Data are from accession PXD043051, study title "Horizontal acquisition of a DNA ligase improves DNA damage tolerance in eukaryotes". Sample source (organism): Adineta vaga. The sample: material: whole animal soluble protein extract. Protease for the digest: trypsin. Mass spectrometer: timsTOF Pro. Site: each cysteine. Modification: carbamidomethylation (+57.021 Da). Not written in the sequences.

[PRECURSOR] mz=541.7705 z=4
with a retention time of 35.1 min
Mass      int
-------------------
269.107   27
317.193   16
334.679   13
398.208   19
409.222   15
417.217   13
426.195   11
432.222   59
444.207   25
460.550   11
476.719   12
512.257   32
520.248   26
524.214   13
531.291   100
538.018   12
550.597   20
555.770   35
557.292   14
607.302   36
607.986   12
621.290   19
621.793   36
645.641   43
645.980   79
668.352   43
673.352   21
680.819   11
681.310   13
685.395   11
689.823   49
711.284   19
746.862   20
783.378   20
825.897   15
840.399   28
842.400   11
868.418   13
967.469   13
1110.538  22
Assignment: TKN[Deamidated]GLSALHMAAQGDHVDAAR (0.75)
Neutral mass: 2163.053 Da
Fragment assignments: y5 (531.29), y19 3+ M+1 (645.98), y4 (432.22), y13 2+ (689.82), y19 3+ (645.64), y6 (668.35), y18 3+ (607.30), y11 2+ (555.77), y8 (840.40), internal-HM (269.11), y10 2+ (520.25), y11 (1110.54), b7 (673.35), y16 3+ (550.60), y7 (783.38), y12 2+ (621.29), y3 (317.19), internal-SALH (409.22), y13-NH3 2+ (681.31), y6 2+ (334.68), y13-H2O 2+ (680.82)